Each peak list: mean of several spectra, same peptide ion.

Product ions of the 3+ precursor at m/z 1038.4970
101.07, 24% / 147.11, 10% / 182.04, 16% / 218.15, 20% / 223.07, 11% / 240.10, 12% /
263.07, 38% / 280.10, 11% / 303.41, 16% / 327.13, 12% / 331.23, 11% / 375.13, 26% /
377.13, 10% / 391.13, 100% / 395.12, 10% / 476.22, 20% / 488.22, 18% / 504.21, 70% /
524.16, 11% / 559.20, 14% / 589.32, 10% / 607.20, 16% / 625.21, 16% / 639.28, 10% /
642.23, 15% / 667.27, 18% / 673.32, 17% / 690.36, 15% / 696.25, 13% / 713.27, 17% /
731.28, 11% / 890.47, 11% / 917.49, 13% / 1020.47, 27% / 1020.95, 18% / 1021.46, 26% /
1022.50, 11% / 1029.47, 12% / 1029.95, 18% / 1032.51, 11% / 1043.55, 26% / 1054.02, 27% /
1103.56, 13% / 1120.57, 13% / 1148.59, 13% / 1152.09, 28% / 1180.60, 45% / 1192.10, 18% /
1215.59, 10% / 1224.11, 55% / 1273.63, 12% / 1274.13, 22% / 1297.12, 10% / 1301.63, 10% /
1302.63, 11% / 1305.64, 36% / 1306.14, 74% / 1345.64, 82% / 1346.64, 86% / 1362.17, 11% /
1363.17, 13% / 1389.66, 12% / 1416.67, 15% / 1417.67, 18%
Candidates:
#1 DM[Oxidation]QLYSGPVGM[Oxidation]QTLSNAGKADATGVELEAK, 0.90
Modifications: oxidation on M2 and oxidation on M11
Formula: C130H213N35O49S2
Calculated monoisotopic mass: 3112.4693 Da
Share of listed intensity explained: 50%
Backbone bonds with an ion: 12 of 29
Order not shown by the fragments: D1-M2, P8-V9, G10-K19, A20-D21, A22-V25, E26-E28
Matched peaks:
101.07	imm(Q)
147.11	y1
218.15	y2
263.07	b2
327.13	b3-CH4SO
391.13	b3
476.22	a4
504.21	b4
589.32	y5
639.28	a5
667.27	b5
917.49	y9
1054.02	y21²⁺
1103.56	y11
1148.59	y24-CH4SO²⁺
1152.09	y23²⁺
1180.60	y24²⁺
1192.10	y25-CH4SO²⁺
1215.59	y25-NH3²⁺
1224.11	y25²⁺
1273.63	y26-CH4SO²⁺
1274.13	y26-CH4SO²⁺ M+1
1297.12	y26-NH3²⁺
1305.64	y26²⁺
1306.14	y26²⁺ M+1
1362.17	y27²⁺

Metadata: The specimen is from Escherichia coli. The technique used to fragment the peptides was HCD.